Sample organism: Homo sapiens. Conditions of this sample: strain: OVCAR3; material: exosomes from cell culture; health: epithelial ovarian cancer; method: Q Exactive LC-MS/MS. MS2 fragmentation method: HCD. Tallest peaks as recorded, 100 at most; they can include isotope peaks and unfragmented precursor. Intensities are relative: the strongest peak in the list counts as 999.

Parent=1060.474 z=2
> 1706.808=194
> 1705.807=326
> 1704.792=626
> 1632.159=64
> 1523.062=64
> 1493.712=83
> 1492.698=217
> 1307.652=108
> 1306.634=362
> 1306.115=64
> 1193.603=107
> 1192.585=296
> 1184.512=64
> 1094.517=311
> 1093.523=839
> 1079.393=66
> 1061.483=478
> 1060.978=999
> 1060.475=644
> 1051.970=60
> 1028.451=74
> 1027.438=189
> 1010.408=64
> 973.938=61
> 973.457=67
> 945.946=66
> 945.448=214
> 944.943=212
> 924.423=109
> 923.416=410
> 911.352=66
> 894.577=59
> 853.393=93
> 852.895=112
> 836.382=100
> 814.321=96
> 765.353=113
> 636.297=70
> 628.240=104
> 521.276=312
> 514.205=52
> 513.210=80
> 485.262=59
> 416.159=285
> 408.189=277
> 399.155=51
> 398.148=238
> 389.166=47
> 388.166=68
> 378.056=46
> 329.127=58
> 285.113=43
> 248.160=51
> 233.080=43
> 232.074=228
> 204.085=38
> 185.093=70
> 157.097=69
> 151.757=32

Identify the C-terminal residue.
Lysine, symbol K.

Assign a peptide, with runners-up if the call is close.
[+43.0058]-MGPSPDWNVGLSAEDLC[+57.0215]TK (99%)

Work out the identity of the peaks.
[(157.10, "VG internal"), (185.09, "PS internal"), (232.07, "b2"), (233.08, "b2 13C"), (248.16, "y2"), (329.13, "b3"), (388.17, "a4"), (398.15, "b4-18"), (399.16, "b4-18 13C"), (408.19, "y3"), (416.16, "b4"), (513.21, "b5"), (521.28, "y4"), (628.24, "b6"), (636.30, "y5"), (765.35, "y6"), (814.32, "b7"), (836.38, "y7"), (852.90, "y15^2"), (853.39, "y15^2 13C"), (911.35, "b8-17"), (923.42, "y8"), (924.42, "y8 13C"), (944.94, "y17^2"), (945.45, "y17^2 13C"), (945.95, "y17^2 13C2"), (973.46, "y18^2"), (1010.41, "b9-17"), (1027.44, "b9"), (1051.97, "precursor-17^2"), (1060.48, "precursor^2"), (1060.98, "precursor^2 13C"), (1061.48, "precursor^2 13C2"), (1093.52, "y10"), (1192.59, "y11"), (1306.63, "y12"), (1492.70, "y13"), (1493.71, "y13 13C"), (1704.79, "y15"), (1705.81, "y15 13C"), (1706.81, "y15 13C2")]

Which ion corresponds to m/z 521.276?
The peak at m/z 521.276 comes from y4, that is, the last 4 residues (LCTK), charge 1+.